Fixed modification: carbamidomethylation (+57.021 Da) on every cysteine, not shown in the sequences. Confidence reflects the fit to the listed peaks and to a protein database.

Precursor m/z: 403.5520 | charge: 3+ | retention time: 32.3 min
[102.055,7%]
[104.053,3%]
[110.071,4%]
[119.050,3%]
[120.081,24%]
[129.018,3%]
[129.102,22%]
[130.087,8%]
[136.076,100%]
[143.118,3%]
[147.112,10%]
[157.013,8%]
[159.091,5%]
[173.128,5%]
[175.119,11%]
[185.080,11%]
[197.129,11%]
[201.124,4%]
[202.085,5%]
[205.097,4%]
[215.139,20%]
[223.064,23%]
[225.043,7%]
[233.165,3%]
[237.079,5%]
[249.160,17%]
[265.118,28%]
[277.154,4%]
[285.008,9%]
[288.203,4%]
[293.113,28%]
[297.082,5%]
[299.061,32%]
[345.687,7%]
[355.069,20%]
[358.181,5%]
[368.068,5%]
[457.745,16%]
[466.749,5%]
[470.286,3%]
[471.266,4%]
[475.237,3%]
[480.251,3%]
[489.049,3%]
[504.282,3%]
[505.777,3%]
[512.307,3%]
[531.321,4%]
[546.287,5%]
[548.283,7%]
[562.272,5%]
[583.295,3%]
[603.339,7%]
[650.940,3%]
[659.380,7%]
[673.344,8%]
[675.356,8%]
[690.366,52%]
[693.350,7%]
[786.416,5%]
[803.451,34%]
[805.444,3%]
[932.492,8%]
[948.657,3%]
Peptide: IYEISNRWK (confidence 99%)
Modified residues: none | Formula: C56H85N15O15 | Precursor error: -0.6 ppm | Intensity explained: 57% | Cleavages seen: 6 of 8 | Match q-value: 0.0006 | Species: Homo sapiens | Precursor neutral mass: 1207.634 Da
Peak labels: imm Y (136.076), y5 (690.366), y6 (803.451), internal-YE-CO (265.118), internal-YE (293.113), y1-H2O (129.102), a2 (249.160), y7-H2O²⁺ (457.745), y1 (147.112), y7 (932.492), y1-NH3 (130.087), y5-NH3 (673.344), y4 (603.339), y8²⁺ (548.283), y5²⁺ (345.687), imm E (102.055), y7²⁺ (466.749), imm W (159.091), internal-IS-CO (173.128), internal-SNR (358.181), internal-IS (201.124), b2 (277.154), internal-ISNR (471.266)

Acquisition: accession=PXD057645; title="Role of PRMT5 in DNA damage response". Derived from Homo sapiens. Sample details: treatment: untreated. Enzyme used for proteolysis: trypsin. Fragment spectra were generated by HCD and measured on Orbitrap Exploris 240.